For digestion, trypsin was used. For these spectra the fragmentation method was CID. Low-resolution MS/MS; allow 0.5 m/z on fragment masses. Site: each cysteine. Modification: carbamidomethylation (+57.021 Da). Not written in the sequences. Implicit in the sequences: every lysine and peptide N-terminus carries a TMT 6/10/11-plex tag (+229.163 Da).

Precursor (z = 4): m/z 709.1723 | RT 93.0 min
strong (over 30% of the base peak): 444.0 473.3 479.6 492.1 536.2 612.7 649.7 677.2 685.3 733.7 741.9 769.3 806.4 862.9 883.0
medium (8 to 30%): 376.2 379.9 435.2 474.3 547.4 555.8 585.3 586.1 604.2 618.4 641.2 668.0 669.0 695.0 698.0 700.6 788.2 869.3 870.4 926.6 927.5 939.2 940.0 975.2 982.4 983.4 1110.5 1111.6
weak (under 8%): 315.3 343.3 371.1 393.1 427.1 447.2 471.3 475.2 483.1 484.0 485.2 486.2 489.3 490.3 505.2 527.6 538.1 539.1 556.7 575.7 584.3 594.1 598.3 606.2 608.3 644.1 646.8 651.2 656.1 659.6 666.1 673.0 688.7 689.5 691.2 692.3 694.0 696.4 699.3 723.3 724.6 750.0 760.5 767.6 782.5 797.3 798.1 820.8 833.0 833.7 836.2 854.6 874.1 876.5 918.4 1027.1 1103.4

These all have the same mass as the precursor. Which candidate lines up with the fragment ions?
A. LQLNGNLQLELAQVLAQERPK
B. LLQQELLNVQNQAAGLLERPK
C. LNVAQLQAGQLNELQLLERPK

A, i.e. LQLNGNLQLELAQVLAQERPK. The matched b and y ions number 28 for A, 9 for B and 13 for C.

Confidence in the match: 99%
What each peak is: b1 343.3, y1 376.2, y4^2 379.9, y5^2 444.0, b2 471.3, y2 473.3, y2 13C 474.3, y7^2 536.2, b3 584.3, y8^2 585.3, y14^3 618.4, b10-H2O^2 668.0, b10^2 677.2, y10^2 685.3, b11^2 733.7, y11^2 741.9, b12^2 769.3, y12^2 806.4, y13^2 862.9, b14^2 883.0, y14^2 926.6, b15^2 939.2, b7 982.4, y15^2 983.4, b8 1110.5